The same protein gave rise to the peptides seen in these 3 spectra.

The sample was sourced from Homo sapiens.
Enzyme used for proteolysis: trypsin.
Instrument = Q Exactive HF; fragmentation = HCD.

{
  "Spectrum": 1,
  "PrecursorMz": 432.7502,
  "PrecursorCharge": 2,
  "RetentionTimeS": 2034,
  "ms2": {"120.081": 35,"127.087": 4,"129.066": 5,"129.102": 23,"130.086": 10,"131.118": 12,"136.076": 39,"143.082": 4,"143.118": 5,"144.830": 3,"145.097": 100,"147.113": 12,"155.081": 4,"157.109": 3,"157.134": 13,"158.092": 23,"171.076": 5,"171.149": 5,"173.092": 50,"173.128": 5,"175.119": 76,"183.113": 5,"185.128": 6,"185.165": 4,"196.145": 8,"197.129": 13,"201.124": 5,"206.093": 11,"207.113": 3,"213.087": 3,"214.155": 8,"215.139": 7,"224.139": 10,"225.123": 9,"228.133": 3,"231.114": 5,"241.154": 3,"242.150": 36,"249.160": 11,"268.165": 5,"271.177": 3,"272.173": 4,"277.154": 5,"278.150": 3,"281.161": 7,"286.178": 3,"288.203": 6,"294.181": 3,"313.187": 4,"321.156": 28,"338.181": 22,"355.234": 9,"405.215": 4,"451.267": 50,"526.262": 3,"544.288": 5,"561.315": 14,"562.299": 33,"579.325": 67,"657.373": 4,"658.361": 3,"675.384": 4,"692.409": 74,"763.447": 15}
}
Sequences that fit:
1. TALQLYR [high]
Explained peaks: 175.119 (y1); 338.181 (y2); 451.267 (y3); 579.325 (y4); 692.409 (y5); 763.447 (y6); 173.092 (b2); 286.178 (b3); 157.109 (y1-H2O); 158.092 (y1-NH3); 321.156 (y2-NH3); 561.315 (y4-H2O); 562.299 (y4-NH3); 675.384 (y5-NH3); 155.081 (b2-H2O); 268.165 (b3-H2O); 145.097 (a2); 157.134 (internal AL-CO); 185.128 (internal AL); 214.155 (internal LQ-CO); 242.150 (internal LQ); 249.160 (internal LY-CO); 277.154 (internal LY); 313.187 (internal ALQ); 355.234 (internal LQL); 405.215 (internal QLY); 136.076 (imm. Y)

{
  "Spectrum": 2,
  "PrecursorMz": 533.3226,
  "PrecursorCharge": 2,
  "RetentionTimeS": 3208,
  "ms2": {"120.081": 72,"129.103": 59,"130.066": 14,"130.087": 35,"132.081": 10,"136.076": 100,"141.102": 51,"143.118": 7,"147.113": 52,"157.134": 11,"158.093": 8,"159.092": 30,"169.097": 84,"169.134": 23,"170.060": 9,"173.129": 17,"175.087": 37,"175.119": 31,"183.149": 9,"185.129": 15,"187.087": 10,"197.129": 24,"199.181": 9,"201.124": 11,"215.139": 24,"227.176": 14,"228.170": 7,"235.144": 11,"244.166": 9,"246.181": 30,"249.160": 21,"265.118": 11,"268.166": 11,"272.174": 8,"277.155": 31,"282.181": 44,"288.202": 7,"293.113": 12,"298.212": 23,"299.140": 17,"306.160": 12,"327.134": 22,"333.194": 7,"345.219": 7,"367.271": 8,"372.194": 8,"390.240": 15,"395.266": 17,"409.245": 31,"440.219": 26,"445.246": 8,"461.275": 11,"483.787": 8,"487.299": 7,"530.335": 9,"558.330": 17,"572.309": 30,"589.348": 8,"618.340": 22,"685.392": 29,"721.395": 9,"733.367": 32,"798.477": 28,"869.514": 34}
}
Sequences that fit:
1. VPAILYYVK [high]
Explained peaks: 147.113 (y1); 246.181 (y2); 409.245 (y3); 572.309 (y4); 685.392 (y5); 798.477 (y6); 869.514 (y7); 483.787 (y8^2); 197.129 (b2); 268.166 (b3); 129.103 (y1-H2O); 130.087 (y1-NH3); 228.170 (y2-H2O); 169.134 (a2); 282.181 (internal PAI); 298.212 (internal AIL); 390.240 (internal ILY); 395.266 (internal PAIL); 440.219 (internal LYY); 461.275 (internal AILY); 558.330 (internal PAILY); 721.395 (internal PAILYY); 136.076 (imm. Y)

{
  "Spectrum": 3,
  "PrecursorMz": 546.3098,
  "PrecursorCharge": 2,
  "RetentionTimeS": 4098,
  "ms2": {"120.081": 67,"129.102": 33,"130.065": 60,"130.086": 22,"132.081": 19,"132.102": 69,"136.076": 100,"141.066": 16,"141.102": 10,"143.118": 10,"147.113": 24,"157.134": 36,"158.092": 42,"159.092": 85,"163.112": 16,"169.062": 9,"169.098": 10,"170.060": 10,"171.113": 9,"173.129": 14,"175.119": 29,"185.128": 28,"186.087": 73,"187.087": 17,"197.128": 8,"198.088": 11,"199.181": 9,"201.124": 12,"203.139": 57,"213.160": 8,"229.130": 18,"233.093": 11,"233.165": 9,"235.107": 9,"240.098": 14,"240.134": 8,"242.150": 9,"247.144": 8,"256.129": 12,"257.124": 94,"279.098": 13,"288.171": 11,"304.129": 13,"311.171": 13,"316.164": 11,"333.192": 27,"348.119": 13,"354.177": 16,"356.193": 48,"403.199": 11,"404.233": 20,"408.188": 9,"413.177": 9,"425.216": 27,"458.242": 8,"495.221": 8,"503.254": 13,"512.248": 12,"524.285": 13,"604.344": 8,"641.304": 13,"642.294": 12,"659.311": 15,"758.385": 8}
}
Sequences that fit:
1. NAAVFSSVLAL [high]
Explained peaks: 132.102 (y1); 203.139 (y2); 186.087 (b2); 257.124 (b3); 356.193 (b4); 185.128 (y2-H2O); 169.062 (b2-NH3); 240.098 (b3-NH3); 659.311 (b7-H2O); 758.385 (b8-H2O); 158.092 (a2); 229.130 (a3); 242.150 (internal AAV); 120.081 (imm. F)

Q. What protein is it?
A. PAN2-PAN3 deadenylation complex catalytic subunit PAN2 (PAN2, Q504Q3).

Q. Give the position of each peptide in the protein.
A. VPAILYYVK (915-923), TALQLYR (1142-1148), NAAVFSSVLAL (1192-1202).

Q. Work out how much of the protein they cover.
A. Of the 1202 residues in the protein, the peptides cover 27, or 2%.